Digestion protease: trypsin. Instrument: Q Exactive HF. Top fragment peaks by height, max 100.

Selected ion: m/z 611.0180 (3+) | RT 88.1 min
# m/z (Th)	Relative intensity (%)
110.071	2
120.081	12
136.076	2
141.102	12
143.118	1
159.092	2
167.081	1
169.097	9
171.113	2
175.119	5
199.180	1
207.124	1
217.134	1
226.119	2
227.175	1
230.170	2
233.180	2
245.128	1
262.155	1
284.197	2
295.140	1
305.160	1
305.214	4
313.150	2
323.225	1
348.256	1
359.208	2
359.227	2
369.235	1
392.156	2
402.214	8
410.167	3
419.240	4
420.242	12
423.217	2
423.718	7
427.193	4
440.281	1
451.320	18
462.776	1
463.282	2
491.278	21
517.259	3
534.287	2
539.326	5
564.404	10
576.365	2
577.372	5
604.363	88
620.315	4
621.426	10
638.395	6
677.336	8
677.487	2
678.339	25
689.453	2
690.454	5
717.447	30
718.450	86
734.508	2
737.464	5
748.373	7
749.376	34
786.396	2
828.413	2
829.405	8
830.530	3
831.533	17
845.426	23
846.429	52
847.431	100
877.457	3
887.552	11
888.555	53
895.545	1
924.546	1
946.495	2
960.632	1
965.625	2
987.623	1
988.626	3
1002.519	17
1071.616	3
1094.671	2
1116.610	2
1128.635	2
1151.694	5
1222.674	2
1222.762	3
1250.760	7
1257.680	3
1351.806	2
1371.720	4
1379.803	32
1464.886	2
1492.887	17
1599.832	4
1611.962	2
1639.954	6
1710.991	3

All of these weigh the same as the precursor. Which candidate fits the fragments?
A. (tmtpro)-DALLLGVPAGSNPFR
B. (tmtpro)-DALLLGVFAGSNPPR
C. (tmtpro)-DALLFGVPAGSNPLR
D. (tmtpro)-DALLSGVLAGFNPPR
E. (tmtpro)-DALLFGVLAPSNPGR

A: (tmtpro)-DALLLGVPAGSNPFR.

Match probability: 0.99
Assigned peaks: 120.081 is imm. F; 175.119 is y1; 226.119 is int. PAG; 284.197 is int. LLG; 305.160 is y2-NH3; 305.214 is cleaved tag; 313.150 is int. PAGS; 402.214 is y3-NH3; 419.240 is y3; 420.242 is b1; 423.217 is y8²⁺; 427.193 is int. PAGSN; 463.282 is a2; 491.278 is b2; 576.365 is a3; 604.363 is b3; 620.315 is y5; 677.336 is y6; 689.453 is a4; 717.447 is b4; 748.373 is y7; 830.530 is b5; 845.426 is y8; 887.552 is b6